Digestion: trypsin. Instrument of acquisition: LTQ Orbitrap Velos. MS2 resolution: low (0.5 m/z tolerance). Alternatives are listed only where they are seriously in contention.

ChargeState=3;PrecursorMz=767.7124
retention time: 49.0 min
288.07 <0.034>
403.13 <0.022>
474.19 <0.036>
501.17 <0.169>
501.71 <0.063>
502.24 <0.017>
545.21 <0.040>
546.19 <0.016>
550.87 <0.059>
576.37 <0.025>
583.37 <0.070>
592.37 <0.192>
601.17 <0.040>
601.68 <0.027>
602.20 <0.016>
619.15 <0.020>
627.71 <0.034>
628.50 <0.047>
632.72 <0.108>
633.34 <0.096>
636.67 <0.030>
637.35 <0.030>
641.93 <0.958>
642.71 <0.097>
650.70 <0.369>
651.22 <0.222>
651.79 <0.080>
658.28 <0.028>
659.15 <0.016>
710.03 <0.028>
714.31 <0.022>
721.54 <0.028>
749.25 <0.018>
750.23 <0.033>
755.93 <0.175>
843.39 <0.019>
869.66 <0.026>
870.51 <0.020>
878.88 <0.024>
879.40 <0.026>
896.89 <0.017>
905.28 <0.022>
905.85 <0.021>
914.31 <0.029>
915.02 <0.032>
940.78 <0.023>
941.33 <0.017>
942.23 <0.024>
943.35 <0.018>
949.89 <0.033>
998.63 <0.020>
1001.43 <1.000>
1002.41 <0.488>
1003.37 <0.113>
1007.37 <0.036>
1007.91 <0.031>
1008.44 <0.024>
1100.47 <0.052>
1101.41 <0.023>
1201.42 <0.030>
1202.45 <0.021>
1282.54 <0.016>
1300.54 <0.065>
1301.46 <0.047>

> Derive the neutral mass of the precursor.
The calculation (m/z − 1.00728) × 3 returns 2300.115 Da.

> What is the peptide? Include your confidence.
  MRPDDLDVGTTVPDMLAADLR: 99%

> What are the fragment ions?
403.13 y3; 474.19 y4; 501.17 y9 2+; 545.21 y5; 546.19 y5 M+1; 592.37 b11-H2O 2+ or y11-H2O 2+; 641.93 b12-H2O 2+; 650.70 b12 2+; 658.28 y6; 659.15 y6 M+1; 843.39 b7; 878.88 b16 2+; 942.23 b8; 943.35 b8 M+1; 1001.43 y9; 1002.41 y9 M+1; 1300.54 b12; 1301.46 b12 M+1

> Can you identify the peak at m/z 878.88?
m/z 878.88 represents b16 2+, namely the first 16 residues (MRPDDLDVGTTVPDML), charge 2+.

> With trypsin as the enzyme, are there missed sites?
Missed sites: 0.